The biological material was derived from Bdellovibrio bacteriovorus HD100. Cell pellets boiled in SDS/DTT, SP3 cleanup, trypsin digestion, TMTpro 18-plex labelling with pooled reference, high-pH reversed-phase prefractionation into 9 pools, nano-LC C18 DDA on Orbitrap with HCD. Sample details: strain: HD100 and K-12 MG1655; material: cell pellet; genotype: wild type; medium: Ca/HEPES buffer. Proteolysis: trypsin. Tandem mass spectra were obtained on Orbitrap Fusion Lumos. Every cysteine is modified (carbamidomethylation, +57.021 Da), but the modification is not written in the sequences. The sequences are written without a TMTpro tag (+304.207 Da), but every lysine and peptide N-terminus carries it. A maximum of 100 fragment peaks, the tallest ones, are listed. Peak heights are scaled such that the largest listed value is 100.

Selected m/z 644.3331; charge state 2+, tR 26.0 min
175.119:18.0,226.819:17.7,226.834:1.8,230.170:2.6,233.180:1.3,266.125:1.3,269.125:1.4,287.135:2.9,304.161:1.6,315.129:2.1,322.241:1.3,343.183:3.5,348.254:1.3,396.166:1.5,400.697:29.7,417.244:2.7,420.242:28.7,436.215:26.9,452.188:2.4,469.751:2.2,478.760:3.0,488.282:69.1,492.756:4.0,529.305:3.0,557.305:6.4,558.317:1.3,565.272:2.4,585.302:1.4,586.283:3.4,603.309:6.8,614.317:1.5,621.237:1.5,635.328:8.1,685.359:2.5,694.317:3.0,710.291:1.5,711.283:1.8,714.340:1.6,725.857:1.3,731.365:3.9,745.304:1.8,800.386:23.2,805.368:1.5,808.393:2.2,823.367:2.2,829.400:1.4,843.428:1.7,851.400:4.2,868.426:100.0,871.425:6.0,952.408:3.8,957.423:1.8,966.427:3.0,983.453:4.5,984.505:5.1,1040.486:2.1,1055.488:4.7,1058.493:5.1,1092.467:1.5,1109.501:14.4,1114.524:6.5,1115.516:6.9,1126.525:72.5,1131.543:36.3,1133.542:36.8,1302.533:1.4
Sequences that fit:
1. DHQDALER (99%)
Modifications: only the fixed ones | Calculated mass: 1286.6540 Da | From protein: ATP-dependent zinc metalloprotease FtsH 1 (ftsH1, Q6MLS7) | Protein positions: 575-582 | Taxon: Bdellovibrio bacteriovorus | Observed mass: 1286.652 Da
Peak annotations: y(1) (175.119); y(2) (304.161); y(3) (417.244); y(4) (488.282); y(5) (603.309); y(6) (731.365); y(7) (868.426); b(1) (420.242); b(2) (557.305); b(3) (685.359); b(4) (800.386); b(4) 2+ (400.697); b(5) (871.425); b(5) 2+ (436.215); b(6) (984.505); b(6) 2+ (492.756); y(2)-NH3 (287.135); y(5)-H2O (585.302); y(5)-NH3 (586.283); y(6)-NH3 (714.340); y(7)-NH3 (851.400); a(2) (529.305); a(5) (843.428); parent-H2O 2+ (635.328); internal HQ (266.125); internal QDA (315.129); internal HQDA (452.188)